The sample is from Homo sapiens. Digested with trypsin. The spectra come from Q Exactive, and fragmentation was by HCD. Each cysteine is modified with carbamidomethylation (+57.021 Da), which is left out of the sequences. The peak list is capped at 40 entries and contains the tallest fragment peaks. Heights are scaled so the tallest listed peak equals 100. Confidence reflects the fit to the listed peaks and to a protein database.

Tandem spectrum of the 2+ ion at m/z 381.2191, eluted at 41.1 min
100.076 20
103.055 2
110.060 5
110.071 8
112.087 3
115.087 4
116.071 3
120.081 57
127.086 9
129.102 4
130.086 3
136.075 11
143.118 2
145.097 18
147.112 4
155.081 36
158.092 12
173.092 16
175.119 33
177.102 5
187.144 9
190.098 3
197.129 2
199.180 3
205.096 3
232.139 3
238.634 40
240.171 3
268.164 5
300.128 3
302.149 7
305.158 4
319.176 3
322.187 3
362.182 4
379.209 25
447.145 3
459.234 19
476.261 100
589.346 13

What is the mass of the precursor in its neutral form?
Subtract 1.00728 from the m/z and multiply the result by 2: 760.424 Da.

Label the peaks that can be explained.
175.119 y1
322.187 y2
379.209 y3
476.261 y4
238.634 y4 2+
589.346 y5
173.092 b2
158.092 y1-NH3
305.158 y2-NH3
362.182 y3-NH3
459.234 y4-NH3
155.081 b2-H2O
268.164 b3-H2O
145.097 a2
177.102 GF-CO internal
205.096 GF internal
302.149 PGF internal
112.087 R-NH3 immonium
120.081 F immonium

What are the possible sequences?
ATLPGFR
Confidence in the match: firm, 99%
Next best: none